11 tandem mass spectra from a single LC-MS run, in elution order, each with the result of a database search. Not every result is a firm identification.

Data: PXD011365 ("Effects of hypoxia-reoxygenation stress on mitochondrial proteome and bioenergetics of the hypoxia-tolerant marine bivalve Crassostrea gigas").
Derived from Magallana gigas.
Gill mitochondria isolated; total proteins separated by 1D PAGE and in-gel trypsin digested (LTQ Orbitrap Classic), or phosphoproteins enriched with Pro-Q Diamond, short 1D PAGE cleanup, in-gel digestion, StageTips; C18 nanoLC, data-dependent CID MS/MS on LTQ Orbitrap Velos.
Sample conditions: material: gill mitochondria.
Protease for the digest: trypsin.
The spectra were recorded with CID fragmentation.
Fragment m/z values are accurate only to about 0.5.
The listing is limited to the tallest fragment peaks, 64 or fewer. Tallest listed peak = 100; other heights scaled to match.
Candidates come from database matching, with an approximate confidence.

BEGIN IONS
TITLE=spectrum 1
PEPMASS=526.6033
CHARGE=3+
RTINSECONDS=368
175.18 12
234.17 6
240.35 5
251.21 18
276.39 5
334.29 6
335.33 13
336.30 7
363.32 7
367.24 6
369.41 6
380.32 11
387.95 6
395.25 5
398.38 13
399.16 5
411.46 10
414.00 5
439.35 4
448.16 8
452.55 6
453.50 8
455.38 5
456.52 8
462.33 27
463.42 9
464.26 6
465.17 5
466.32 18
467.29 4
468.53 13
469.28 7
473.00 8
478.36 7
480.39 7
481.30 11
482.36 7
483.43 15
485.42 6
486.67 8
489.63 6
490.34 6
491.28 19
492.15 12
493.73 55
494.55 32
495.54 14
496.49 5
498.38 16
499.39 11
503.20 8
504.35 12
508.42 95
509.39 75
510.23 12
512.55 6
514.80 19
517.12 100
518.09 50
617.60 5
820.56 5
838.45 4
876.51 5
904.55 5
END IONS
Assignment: no reliable match

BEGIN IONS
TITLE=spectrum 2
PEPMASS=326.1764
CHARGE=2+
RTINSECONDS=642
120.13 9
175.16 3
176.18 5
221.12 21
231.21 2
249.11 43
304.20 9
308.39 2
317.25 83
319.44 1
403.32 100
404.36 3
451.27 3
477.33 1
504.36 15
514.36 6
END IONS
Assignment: unidentified

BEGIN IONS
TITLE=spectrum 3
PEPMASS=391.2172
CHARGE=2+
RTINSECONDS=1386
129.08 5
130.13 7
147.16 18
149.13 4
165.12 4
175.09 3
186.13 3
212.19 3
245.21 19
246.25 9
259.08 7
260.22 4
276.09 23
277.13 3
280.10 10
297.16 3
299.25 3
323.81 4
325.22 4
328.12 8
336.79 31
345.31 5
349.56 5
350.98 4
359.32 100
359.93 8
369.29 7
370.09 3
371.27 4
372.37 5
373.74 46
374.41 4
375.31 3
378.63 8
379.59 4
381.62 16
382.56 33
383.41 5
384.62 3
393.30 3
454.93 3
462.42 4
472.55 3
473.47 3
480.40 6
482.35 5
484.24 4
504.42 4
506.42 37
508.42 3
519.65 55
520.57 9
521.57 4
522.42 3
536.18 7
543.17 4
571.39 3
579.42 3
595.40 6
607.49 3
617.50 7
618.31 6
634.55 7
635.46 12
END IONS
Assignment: no reliable match

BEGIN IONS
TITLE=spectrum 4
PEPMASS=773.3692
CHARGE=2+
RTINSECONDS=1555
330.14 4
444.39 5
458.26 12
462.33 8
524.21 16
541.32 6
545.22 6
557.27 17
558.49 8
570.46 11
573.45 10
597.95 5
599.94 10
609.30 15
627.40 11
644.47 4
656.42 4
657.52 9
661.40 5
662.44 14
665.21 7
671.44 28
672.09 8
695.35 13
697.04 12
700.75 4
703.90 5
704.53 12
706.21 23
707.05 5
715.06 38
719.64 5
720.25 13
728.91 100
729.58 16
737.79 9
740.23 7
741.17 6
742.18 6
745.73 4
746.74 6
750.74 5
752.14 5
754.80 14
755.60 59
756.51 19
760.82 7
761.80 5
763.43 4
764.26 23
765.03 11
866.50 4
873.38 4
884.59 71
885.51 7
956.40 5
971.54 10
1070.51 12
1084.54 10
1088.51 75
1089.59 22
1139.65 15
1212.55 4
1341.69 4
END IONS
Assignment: no peptide assigned

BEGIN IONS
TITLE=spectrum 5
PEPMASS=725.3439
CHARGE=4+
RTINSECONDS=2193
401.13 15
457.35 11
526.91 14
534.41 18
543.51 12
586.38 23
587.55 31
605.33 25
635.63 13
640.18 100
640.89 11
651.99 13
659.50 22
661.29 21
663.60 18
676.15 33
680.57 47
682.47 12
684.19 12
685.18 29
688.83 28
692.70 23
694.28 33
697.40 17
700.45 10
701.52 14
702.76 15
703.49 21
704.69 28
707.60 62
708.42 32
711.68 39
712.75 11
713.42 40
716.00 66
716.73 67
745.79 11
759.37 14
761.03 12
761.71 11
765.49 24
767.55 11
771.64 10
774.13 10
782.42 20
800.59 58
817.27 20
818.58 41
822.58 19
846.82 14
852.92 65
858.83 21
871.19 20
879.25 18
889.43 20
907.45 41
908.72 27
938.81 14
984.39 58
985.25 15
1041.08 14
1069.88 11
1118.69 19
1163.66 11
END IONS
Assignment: no reliable match

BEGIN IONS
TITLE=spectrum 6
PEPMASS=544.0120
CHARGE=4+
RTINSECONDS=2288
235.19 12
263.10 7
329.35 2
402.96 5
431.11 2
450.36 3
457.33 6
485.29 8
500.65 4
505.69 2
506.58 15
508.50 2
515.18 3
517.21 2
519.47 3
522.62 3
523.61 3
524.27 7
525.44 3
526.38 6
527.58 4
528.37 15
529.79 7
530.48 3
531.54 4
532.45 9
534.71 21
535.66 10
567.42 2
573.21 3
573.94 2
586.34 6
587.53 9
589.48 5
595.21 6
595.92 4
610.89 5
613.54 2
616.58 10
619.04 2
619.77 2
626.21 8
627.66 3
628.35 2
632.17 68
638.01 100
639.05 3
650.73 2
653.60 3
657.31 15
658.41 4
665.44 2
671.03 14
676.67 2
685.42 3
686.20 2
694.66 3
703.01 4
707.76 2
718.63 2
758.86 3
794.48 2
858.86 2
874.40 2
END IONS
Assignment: unidentified

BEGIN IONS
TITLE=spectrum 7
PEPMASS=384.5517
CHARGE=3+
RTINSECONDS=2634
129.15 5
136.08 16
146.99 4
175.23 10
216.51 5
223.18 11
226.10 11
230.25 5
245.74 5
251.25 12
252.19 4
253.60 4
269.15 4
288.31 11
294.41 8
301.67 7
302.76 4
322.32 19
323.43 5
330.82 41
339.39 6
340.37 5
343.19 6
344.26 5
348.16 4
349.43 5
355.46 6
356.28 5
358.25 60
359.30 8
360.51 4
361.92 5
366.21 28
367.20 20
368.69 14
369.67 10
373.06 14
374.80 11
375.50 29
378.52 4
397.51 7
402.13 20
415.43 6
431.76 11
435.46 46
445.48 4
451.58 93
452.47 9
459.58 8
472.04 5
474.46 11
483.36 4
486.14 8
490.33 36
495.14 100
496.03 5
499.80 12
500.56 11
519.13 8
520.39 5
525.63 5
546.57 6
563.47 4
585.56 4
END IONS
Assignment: YSVSLKDAIR
ID confidence: 98%
Interpreted peaks:
ion	m/z
immonium Y	136.08
y1+	175.23
a2+	223.18
b2+	251.25
y2+	288.31
a3+	322.32
y6++	358.25
y7++	402.13
y8++	451.58
y4+	474.46
y9++	495.14

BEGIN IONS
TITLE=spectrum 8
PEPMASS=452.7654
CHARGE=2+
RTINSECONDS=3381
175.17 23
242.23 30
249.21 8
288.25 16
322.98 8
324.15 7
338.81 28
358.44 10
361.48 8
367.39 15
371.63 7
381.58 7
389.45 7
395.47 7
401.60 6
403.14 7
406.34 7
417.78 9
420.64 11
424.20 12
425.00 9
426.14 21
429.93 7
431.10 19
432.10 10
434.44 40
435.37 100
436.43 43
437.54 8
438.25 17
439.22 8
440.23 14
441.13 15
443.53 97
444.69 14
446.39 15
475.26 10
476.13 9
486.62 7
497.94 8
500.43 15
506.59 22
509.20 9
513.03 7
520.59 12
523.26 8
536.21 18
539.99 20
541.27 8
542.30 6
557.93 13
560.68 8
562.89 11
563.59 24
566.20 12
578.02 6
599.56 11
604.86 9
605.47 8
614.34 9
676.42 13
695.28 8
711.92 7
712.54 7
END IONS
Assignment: EVLQFLR
ID confidence: 85%
Interpreted peaks:
ion	m/z
y1+	175.17
y2+	288.25
y5++	338.81
y3+	435.37
p-H2O++	443.53
y5+	676.42
b6-H2O+	712.54

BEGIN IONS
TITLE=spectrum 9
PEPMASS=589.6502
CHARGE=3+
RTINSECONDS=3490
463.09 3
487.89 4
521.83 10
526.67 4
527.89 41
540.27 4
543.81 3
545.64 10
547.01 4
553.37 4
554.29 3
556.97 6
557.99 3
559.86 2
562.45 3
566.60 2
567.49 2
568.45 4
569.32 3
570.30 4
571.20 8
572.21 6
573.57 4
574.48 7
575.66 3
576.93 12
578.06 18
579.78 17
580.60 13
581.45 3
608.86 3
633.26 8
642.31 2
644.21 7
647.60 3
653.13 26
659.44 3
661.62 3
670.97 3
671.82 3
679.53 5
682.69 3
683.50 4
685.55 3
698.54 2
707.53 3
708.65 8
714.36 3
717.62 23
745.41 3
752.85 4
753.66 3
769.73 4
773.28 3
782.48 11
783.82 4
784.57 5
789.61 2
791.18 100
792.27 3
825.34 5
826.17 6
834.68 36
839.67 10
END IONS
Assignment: unknown

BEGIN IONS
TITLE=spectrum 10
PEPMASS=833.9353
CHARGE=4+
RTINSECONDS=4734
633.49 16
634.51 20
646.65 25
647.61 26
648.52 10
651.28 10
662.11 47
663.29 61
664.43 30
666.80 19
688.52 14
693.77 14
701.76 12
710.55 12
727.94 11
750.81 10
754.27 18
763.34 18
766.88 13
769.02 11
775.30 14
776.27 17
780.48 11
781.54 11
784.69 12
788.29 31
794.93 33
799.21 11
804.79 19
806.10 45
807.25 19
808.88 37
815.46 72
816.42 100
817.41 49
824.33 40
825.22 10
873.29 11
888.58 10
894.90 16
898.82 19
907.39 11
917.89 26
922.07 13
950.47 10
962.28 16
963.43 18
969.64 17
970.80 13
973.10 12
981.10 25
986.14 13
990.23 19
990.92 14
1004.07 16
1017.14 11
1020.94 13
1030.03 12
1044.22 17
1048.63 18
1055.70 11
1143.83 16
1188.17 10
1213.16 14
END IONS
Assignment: no confident match

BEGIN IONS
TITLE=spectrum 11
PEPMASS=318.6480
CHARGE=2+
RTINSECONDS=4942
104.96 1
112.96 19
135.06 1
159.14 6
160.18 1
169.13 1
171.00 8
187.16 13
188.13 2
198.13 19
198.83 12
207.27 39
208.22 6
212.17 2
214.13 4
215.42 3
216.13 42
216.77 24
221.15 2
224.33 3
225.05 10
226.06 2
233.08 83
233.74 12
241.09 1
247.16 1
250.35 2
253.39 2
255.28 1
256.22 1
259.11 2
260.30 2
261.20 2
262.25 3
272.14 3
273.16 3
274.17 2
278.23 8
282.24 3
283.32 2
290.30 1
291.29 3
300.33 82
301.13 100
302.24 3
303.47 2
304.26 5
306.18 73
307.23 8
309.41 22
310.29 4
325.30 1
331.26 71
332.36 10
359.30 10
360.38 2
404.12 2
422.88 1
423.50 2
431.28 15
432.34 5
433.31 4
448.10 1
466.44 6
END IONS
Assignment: none found